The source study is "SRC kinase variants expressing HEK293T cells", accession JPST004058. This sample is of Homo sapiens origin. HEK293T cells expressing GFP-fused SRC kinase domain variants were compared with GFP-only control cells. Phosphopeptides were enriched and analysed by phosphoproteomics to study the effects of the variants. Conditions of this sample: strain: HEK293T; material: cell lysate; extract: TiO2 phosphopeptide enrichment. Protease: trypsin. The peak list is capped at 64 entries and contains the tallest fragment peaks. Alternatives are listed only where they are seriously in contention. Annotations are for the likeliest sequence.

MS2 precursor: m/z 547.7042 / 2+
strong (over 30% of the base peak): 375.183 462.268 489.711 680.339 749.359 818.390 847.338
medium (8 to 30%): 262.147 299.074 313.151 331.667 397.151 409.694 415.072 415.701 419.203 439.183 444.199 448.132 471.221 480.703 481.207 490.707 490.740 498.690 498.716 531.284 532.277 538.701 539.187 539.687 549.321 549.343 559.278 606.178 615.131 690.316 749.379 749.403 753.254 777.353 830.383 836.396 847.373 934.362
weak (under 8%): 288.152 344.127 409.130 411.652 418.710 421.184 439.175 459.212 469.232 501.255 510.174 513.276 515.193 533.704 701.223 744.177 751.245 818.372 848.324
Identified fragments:
| m/z | ion |
|---|---|
| 262.147 | y2 |
| 331.667 | y6-H2O²⁺ |
| 375.183 | y7-H3PO4²⁺ |
| 415.072 | b3 |
| 448.132 | b4-H3PO4 |
| 462.268 | y4 |
| 498.716 | prec-H3PO4²⁺ |
| 531.284 | y5-H2O |
| 532.277 | y5-NH3 |
| 538.701 | prec-H2O²⁺ |
| 539.187 | prec-NH3²⁺ |
| 539.687 | prec-NH3²⁺ isotope |
| 615.131 | b5-H2O |
| 680.339 | y6 |
| 749.359 | y7-H3PO4 |
| 836.396 | y8-H3PO4 |
| 847.338 | y7 |
| 934.362 | y8 |
Peptide: C[+57.0215]SS[+79.9663]MSSLSR
Match confidence: 80%
Also possible: C[+57.0215]SSMS[+79.9663]SLSR, 15%
Source protein: Protein transport protein Sec16A (SEC16A, O15027) | Protein positions: 2293-2301 | Species: Homo sapiens